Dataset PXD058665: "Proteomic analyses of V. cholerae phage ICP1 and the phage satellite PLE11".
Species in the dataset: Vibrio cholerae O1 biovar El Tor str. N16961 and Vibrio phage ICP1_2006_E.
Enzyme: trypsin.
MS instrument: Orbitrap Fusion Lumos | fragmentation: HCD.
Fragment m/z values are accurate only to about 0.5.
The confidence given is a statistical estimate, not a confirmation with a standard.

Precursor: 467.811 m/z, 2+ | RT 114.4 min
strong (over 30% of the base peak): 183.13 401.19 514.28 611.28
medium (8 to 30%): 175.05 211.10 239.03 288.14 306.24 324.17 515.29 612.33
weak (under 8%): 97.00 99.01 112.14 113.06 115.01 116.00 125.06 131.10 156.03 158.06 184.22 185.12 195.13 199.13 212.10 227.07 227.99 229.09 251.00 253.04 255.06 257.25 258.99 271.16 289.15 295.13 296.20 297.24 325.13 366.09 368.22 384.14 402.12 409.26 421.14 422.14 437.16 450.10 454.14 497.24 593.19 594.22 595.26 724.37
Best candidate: [Gln->pyro-Glu]-QVIPLLLR, 99%
PTMs: cyclisation to pyroglutamate on the N-terminus; Calculated mass: 933.6011 Da; Cleavages seen: 6 of 7; Protein: Uncharacterized protein ORF127 (ORF127, F1D1F0); Position in protein: 396-403; Observed mass: 933.607 Da; Residues whose order the peaks leave open: Q1-V2
Identified fragments: 158.06 = y1-NH3, 175.05 = y1, 183.13 = a2, 211.10 = b2, 271.16 = y2-NH3, 288.14 = y2, 296.20 = a3, 306.24 = y5(2+) or b3-H2O, 324.17 = b3, 384.14 = y3-NH3, 401.19 = y3, 402.12 = y3+i, 421.14 = b4, 497.24 = y4-NH3, 514.28 = y4, 515.29 = y4+i, 611.28 = y5, 612.33 = y5+i